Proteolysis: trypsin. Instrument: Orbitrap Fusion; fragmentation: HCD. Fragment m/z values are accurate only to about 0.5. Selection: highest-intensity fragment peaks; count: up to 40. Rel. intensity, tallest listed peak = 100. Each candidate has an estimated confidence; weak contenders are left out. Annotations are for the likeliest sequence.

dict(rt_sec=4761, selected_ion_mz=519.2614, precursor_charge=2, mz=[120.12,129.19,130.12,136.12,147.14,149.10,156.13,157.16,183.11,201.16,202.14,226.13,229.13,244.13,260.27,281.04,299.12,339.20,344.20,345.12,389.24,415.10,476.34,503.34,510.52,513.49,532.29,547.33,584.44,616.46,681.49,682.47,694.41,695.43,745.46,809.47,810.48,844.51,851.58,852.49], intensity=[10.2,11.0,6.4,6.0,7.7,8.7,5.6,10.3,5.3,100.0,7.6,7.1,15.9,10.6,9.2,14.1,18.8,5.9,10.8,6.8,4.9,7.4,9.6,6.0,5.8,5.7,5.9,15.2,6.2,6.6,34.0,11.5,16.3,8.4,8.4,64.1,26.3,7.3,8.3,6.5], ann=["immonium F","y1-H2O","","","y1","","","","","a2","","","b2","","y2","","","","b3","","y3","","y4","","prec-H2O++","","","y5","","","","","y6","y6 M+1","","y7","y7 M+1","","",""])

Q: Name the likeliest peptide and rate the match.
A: DIDFASELK (near certain)

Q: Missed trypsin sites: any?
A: There are none.

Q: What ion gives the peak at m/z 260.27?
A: Assignment for m/z 260.27: y2, i.e. the last 2 residues (LK), charge 1+.

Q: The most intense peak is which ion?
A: m/z 201.16 is a2: the first 2 residues (DI), charge 1+, minus CO.